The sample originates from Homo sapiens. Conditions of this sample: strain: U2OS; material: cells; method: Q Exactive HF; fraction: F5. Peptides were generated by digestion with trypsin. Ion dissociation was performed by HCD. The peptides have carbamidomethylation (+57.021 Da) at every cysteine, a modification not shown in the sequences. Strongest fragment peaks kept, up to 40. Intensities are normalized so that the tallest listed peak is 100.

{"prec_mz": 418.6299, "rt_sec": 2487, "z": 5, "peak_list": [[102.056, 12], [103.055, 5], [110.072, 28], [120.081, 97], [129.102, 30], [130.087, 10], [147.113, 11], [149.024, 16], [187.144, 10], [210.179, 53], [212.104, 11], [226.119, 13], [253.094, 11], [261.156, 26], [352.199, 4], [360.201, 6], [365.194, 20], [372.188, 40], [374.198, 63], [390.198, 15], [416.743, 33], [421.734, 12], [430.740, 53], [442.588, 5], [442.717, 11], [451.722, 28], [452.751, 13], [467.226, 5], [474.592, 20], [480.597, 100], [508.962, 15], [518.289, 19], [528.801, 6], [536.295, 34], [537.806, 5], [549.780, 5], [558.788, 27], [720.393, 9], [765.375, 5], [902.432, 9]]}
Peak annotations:
ion	m/z
b12^3	480.597
imm(F)	120.081
b6^2	374.198
b7^2	430.740
y3-H2O	372.188
b4	536.295
y1-H2O	129.102
imm(H)	110.072
y7^2	451.722
y9^2	558.788
y2	261.156
b6-H2O^2	365.194
b13^3	518.289
y3	390.198
a1	102.056
b7-H2O^2	421.734
y7-H2O^2	442.717
internal PN	212.104
y1	147.113
internal HD	253.094
y1-NH3	130.087
y7	902.432
b12^2	720.393
b9-H2O^2	528.801
b9^2	537.806
y6	765.375
y9-H2O^2	549.780
internal TLHD	467.226
internal TLH	352.199
What it could be:
1) EIRHPNIITLHDIFENK 0.99
Formula: C94H149N27O27 | Precursor mass error: +0.7 ppm | Species: Homo sapiens | Observed mass: 2088.113 Da | Order taken from the database: E1-H4, P5-N6